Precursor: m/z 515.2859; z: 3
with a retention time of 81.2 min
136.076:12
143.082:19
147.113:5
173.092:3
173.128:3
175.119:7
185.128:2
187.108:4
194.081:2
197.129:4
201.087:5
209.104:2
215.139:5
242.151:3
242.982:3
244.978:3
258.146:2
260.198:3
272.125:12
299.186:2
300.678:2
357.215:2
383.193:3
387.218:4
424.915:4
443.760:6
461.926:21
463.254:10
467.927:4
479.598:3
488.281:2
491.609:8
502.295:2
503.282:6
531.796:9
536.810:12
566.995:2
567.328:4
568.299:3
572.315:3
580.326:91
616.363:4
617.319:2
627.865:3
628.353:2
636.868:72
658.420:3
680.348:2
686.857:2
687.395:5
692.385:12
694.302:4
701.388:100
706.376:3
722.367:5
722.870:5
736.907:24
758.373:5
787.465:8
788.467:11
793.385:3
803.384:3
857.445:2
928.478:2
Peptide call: AAEISK(+58.01)LREELAR
ID confidence: medium, 75%
Observed mass: 1542.836 Da
Fragment matches:
- y1, 175.12
- y4, 488.28
- y5, 617.32
- y6^2, 387.22
- y7^2, 443.76
- y8^2, 536.81
- y9^2, 580.33
- y10^2, 636.87
- y10^3, 424.92
- y11^2, 701.39
- y11^3, 467.93
- y12^2, 736.91
- y12^3, 491.61
- b2, 143.08
- b3, 272.13
- y10-H2O^2, 627.87
- y10-NH3^2, 628.35
- y11-H2O^2, 692.39
- internal AE-CO, 173.09
- internal LA, 185.13
- internal AE, 201.09

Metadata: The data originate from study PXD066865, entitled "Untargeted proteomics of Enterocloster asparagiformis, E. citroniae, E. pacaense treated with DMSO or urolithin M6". Conditions of this sample: material: cell lysate; treatment: vehicle (DMSO); time: 4 h. Protease: trypsin. For these measurements the instrument was Orbitrap Fusion.